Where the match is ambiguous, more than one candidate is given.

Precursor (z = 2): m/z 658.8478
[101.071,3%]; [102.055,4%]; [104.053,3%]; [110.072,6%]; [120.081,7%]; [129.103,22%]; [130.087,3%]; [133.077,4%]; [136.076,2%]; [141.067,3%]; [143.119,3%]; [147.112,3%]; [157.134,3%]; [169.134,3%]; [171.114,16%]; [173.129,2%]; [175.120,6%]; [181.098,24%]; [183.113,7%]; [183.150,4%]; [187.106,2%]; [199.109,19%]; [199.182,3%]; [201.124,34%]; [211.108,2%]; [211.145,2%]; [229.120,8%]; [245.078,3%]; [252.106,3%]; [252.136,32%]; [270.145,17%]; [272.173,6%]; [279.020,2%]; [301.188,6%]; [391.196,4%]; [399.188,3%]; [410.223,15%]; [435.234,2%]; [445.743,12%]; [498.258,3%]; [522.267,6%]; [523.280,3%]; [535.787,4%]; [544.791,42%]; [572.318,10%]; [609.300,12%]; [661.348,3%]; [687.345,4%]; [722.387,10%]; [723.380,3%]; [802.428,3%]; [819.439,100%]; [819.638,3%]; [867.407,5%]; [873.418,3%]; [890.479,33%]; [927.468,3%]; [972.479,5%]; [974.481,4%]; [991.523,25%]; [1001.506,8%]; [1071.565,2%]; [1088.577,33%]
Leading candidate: EVPTAPLSSYPR - firm, 99%
Formula: C59H93N15O19; Calculated mass: 1315.6772 Da; Matched intensity: 75%; Protein: Uncharacterized conserved protein, DUF39 family (SAMN02745219_02792, A0A1M6K6F4); Position in protein: 346-357; Observed mass: 1315.681 Da; Residues the ladder does not order: E1-V2
Peak assignments:
ion	m/z
y1	175.120
y2	272.173
y3	435.234
y4	522.267
y5	609.300
y6	722.387
y7	819.439
y7^2	410.223
y8	890.479
y8^2	445.743
y9	991.523
y10	1088.577
y10^2	544.791
b2	229.120
b5	498.258
y10-H2O^2	535.787
b2-H2O	211.108
a1	102.055
a2	201.124
internal PT-CO	171.114
internal PT-H2O	181.098
internal PL-CO	183.150
internal PT	199.109
internal PL	211.145
internal PTA-H2O	252.136
internal PTA	270.145
Y immonium	136.076

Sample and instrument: Sample organism: Desulfofundulus sp. TPOSR. Sample details: strain: TPOSR (DSM 110707); genome: GCF_011393055.1; material: cells; treatment: lactate (20 mM) as electron donor; time: mid-exponential phase. The sample was digested using trypsin. Fragmentation was carried out by HCD, with Orbitrap Exploris 480 as the instrument.